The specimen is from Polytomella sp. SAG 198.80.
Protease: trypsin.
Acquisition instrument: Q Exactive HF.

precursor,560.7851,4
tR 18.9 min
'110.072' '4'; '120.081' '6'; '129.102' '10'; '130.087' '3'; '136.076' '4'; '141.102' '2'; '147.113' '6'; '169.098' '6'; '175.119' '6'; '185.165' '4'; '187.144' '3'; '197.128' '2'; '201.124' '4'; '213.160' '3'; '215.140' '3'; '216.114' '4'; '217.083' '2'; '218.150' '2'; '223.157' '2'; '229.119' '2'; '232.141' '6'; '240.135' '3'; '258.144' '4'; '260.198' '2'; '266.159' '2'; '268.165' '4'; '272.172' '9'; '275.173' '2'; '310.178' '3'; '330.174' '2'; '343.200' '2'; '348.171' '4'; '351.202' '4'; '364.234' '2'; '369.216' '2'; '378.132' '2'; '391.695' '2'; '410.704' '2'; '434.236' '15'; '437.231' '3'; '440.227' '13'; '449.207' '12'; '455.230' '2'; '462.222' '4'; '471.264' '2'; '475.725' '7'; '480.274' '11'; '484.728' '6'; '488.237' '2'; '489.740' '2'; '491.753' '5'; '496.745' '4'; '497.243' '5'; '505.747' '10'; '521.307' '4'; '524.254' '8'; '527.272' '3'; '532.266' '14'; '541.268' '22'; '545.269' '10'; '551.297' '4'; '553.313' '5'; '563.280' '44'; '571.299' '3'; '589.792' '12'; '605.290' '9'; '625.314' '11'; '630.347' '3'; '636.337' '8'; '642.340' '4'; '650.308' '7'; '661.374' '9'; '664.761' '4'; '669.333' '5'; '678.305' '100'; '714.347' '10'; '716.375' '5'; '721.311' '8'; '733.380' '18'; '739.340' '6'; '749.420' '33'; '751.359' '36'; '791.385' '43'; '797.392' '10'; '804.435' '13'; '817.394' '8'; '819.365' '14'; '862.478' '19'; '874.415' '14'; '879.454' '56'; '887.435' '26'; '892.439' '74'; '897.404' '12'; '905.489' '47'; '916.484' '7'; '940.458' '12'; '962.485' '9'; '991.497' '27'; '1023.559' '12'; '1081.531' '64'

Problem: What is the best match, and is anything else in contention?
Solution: HKEEGSAASLAPAVTLDESATR
Certainty: almost certain
Also possible: none close

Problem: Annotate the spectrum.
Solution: 110.07 -> immonium H, 141.10 -> int AP-CO, 169.10 -> int AP, 175.12 -> y1, 187.14 -> int TL-CO, 197.13 -> int TL-H2O, 201.12 -> int SL, 215.14 -> int TL, 217.08 -> int ES, 229.12 -> int LD, 240.14 -> int APA, 258.14 -> int KE, 266.16 -> b2, 268.17 -> int PAV, 330.17 -> y3-NH3, 343.20 -> int AASL, 369.22 -> int SLAP, 434.24 -> y4, 449.21 -> b9 2+, 496.75 -> b10-H2O 2+, 497.24 -> b10-NH3 2+, 505.75 -> b10 2+, 524.25 -> b4, 532.27 -> b11-H2O 2+, 541.27 -> b11 2+, 545.27 -> y5-H2O, 563.28 -> y5, 571.30 -> y11-H2O 2+, 589.79 -> b12 2+, 625.31 -> b13 2+, 678.31 -> y6, 716.38 -> b15-H2O 2+, 739.34 -> b7, 791.39 -> y7, 892.44 -> y8, 897.40 -> b9, 991.50 -> y9, 1081.53 -> b11